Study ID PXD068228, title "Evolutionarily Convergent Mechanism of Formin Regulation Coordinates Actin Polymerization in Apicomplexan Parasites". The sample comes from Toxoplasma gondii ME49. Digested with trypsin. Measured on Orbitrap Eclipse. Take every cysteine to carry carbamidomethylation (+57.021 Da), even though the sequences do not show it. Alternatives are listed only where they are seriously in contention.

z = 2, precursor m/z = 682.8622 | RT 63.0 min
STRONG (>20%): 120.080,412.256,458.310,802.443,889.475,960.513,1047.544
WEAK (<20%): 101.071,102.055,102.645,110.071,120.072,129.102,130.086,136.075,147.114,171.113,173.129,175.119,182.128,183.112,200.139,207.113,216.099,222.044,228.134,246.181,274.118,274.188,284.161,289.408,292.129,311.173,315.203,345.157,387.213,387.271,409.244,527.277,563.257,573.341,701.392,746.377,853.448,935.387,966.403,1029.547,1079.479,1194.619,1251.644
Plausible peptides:
* LGFSASTQDALVR	0.99
PTMs: none
Molecular formula: C59H97N17O20
Precursor mass error: +0.2 ppm
Protein's organism: Toxoplasma gondii
Residues the ladder does not order: none
Marked peaks:
m/z 175.119: y1
m/z 274.188: y2
m/z 387.271: y3
m/z 458.310: y4
m/z 573.341: y5
m/z 701.392: y6
m/z 802.443: y7
m/z 889.475: y8
m/z 960.513: y9
m/z 1047.544: y10
m/z 1194.619: y11
m/z 1251.644: y12
m/z 171.113: b2
m/z 1029.547: y10-H2O
m/z 274.118: internal-GFS-H2O
m/z 292.129: internal-GFS
m/z 101.071: Q immonium
m/z 120.080: F immonium